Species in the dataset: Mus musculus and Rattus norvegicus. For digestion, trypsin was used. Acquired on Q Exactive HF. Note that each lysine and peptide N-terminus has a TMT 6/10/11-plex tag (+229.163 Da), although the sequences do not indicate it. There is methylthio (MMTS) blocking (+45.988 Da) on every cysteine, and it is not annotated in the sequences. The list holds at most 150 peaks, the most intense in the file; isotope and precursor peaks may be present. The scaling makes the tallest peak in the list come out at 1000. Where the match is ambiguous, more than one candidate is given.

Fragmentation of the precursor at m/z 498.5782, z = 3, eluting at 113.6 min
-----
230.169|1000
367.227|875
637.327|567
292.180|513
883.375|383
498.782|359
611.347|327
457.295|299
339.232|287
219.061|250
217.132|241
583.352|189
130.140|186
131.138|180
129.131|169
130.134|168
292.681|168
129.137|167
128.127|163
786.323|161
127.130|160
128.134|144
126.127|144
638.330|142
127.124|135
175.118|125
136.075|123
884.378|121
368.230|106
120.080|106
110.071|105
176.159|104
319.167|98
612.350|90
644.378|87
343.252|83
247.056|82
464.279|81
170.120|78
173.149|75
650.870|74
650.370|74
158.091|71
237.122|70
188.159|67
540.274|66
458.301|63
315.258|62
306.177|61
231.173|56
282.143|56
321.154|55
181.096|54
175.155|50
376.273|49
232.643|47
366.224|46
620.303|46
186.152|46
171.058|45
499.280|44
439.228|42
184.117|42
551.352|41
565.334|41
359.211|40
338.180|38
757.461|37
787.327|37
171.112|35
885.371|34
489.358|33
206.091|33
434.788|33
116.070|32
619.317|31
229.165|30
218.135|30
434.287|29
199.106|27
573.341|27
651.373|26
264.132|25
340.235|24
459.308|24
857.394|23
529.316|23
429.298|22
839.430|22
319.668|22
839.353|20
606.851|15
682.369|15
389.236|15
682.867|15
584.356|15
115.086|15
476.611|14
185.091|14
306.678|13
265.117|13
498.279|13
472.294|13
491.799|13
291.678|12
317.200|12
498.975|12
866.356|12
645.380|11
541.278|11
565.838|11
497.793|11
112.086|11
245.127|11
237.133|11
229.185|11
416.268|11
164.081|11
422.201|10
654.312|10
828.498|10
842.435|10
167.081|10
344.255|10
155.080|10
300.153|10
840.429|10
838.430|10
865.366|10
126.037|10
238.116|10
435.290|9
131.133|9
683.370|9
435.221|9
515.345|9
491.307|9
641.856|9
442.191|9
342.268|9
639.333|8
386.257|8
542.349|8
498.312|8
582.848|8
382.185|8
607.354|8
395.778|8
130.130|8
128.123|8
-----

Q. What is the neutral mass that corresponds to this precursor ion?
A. The expression (m/z − 1.00728) × 3 evaluates to 1492.713 Da.

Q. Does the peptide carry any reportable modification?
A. Nope.

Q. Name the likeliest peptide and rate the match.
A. HPFPCPTTYR
Estimated confidence: 0.99

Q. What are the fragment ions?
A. [(110.071, "immonium H"), (112.086, "immonium R-NH3"), (120.080, "immonium F"), (126.127, "reporter"), (127.124, "reporter"), (127.130, "reporter"), (128.123, "reporter"), (128.127, "reporter"), (128.134, "reporter"), (129.131, "reporter"), (129.137, "reporter"), (130.130, "reporter"), (130.134, "reporter"), (130.140, "reporter"), (131.133, "reporter"), (131.138, "reporter"), (136.075, "immonium Y"), (158.091, "y1-NH3"), (171.112, "PT-CO internal"), (175.118, "y1"), (181.096, "PT-H2O internal"), (184.117, "b1 2+"), (199.106, "PT internal"), (217.132, "PF-CO internal"), (218.135, "PF-CO internal iso1"), (219.061, "PC-CO internal"), (230.169, "intact tag"), (231.173, "intact tag iso1"), (232.643, "b2 2+"), (237.122, "TY-CO internal"), (245.127, "PF internal"), (247.056, "PC internal"), (265.117, "TY internal"), (282.143, "PTT-H2O internal"), (300.153, "PTT internal"), (306.177, "b3 2+"), (306.678, "b3 2+ iso1"), (319.167, "y5 2+"), (319.668, "y5 2+ iso1"), (321.154, "y2-NH3"), (338.180, "y2"), (339.232, "a1"), (340.235, "a1 iso1"), (367.227, "b1"), (368.230, "b1 iso1"), (422.201, "y3-NH3"), (439.228, "y3"), (442.191, "y7 2+"), (464.279, "b2"), (540.274, "y4"), (541.278, "y4 iso1"), (583.352, "a3"), (584.356, "a3 iso1"), (611.347, "b3"), (612.350, "b3 iso1"), (619.317, "y5-H2O"), (620.303, "y5-NH3"), (637.327, "y5"), (638.330, "y5 iso1"), (639.333, "y5 iso2"), (786.323, "y6"), (787.327, "y6 iso1"), (857.394, "b5"), (865.366, "y7-H2O"), (866.356, "y7-NH3"), (883.375, "y7"), (884.378, "y7 iso1")]

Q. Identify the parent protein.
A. NADPH--cytochrome P450 reductase (Por, P37040, Mus musculus), residues 359 to 368; the same sequence is also encoded elsewhere (other genes: 1).

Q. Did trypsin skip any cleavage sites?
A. It has none.

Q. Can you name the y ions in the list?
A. y1, y2, y3, y4, y5, y6 and y7.

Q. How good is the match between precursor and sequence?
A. Against the calculated m/z of 498.5792, the error is -2.0 ppm.